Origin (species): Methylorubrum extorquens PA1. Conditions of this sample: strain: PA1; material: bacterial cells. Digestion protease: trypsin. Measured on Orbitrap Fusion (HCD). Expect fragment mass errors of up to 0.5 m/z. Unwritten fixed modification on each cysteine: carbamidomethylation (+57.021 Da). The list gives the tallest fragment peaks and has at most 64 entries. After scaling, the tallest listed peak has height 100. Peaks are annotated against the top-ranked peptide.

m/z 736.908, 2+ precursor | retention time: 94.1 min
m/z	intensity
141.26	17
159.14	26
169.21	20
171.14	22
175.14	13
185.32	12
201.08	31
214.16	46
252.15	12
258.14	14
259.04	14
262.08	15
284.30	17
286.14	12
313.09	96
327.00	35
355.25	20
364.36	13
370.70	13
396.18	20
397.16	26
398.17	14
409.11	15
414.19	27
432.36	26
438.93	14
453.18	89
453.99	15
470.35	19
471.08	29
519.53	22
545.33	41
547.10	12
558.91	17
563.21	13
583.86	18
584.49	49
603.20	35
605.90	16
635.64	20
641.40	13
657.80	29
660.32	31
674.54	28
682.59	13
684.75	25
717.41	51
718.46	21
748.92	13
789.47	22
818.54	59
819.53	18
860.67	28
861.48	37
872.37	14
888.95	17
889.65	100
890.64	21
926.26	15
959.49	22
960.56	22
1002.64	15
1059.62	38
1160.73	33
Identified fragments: 889.65 [y9]; 313.09 [b3]; 453.18 [b5-H2O]; 818.54 [y8]; 717.41 [y7]; 584.49 [b6]; 214.16 [b2]; 545.33 [y5]; 1059.62 [y11]; 1160.73 [y12]; 660.32 [y6]; 471.08 [b5]; 414.19 [b4]; 432.36 [y4]; 718.46 [y7+i]; 890.64 [y9+i]; 396.18 [b4-H2O]; 819.53 [y8+i]; 262.08 [y2]; 1002.64 [y10]; 453.99 [b5-H2O+i]; 175.14 [y1]
Best match: (carb)-GIVTGIATGDLGISR
Assignment confidence: probable
Mods: carbamylation on the N-terminus
Molecular formula: C62H109N19O22
Monoisotopic mass: 1471.7995 Da
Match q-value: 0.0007